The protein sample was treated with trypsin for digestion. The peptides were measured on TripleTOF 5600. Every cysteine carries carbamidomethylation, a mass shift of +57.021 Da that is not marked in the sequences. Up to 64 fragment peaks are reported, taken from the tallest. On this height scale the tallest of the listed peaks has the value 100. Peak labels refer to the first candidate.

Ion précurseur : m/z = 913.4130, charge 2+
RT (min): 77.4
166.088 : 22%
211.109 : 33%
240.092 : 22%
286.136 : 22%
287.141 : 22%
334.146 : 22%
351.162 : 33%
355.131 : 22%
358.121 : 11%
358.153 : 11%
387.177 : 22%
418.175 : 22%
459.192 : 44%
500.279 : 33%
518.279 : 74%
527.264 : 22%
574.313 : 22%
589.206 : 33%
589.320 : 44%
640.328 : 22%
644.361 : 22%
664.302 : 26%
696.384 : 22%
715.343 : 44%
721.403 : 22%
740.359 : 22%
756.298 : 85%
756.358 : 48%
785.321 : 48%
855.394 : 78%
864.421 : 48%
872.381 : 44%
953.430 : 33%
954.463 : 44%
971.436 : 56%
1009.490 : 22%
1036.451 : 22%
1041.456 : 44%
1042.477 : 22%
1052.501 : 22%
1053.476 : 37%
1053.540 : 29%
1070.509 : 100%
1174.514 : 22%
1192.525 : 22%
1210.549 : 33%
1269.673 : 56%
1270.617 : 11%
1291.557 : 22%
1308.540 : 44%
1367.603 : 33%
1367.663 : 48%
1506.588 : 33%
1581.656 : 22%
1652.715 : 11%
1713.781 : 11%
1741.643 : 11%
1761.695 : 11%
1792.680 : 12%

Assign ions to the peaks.
286.136 [int(PTS)], 459.192 [b4], 500.279 [y5-H2O], 518.279 [y5], 589.320 [y6], 756.298 [y7], 785.321 [b7], 855.394 [y8], 864.421 [precursor-H3PO4++], 872.381 [b8], 953.430 [b9-H2O], 954.463 [y9], 971.436 [b9], 1041.456 [y10], 1042.477 [y10 iso1], 1052.501 [b10-H2O], 1053.476 [b10-NH3], 1070.509 [b10], 1210.549 [b12-H3PO4], 1269.673 [y13-H3PO4], 1270.617 [y12], 1291.557 [b12-NH3], 1308.540 [b12], 1367.663 [y13], 1506.588 [b14]

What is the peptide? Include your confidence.
#1 DNQTPTQSVVS[Phospho]APTSTL: 95%

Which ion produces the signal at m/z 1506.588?
That peak, m/z 1506.588, is b14: the first 14 residues (DNQTPTQSVVSAPT), charge 1+.

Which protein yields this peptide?
26S proteasome non-ATPase regulatory subunit 3 homolog B (RPN3B, Q9LQR8), residues 9 to 25; number of other genes with the same peptide: 2.

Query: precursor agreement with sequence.
theoretical_mz=913.4144; error=-1.5 ppm.

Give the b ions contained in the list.
b4, b7, b8, b9, b10, b12 and b14.